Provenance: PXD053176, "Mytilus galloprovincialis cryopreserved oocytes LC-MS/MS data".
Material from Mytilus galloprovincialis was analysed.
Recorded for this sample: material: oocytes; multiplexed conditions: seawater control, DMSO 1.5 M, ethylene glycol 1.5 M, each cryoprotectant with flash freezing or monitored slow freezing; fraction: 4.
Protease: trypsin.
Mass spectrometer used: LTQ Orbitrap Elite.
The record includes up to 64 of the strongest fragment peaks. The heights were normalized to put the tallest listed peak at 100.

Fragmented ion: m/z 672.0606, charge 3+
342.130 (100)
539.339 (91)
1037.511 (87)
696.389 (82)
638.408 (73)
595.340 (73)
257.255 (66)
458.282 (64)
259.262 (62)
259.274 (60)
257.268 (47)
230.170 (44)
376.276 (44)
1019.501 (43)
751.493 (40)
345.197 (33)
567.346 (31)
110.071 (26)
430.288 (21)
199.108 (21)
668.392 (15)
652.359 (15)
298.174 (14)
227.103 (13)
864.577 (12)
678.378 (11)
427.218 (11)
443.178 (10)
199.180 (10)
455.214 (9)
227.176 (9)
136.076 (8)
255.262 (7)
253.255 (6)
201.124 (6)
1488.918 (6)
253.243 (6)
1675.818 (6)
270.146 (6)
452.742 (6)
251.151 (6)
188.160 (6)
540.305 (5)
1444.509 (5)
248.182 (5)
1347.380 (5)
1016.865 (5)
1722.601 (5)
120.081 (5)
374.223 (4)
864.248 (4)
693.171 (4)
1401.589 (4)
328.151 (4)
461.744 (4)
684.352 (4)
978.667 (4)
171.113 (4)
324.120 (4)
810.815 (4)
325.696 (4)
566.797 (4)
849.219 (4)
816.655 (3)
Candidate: [+229.1629]-DLHTPEDILIVYK[+229.1629]
Probability: 0.99
Other candidates: none
Modified residues: a TMT 6/10/11-plex tag on the N-terminus and a TMT 6/10/11-plex tag on K13
Molecular formula: C88[13C]8H154N18[15N]2O26
Species: Mytilus galloprovincialis
Neutral mass: 2013.160 Da
Order taken from the database: P5-E6
Fragment matches:
376.276,y1
539.339,y2
638.408,y3
751.493,y4
864.577,y5
345.197,b1
458.282,b2
595.340,b3
298.174,b3++
696.389,b4
461.744,b6++
1037.511,b7
678.378,b4-H2O
452.742,b6-H2O++
1019.501,b7-H2O
566.797,b8-H2O++
430.288,a2
567.346,a3
668.392,a4
171.113,internal TP-CO
199.108,internal TP
199.180,internal IL-CO
227.103,internal PE
227.176,internal IL
251.151,internal LH
324.120,internal PED-H2O
328.151,internal TPE
342.130,internal PED
443.178,internal TPED
455.214,internal PEDI
110.071,imm(H)
136.076,imm(Y)
230.170,whole tag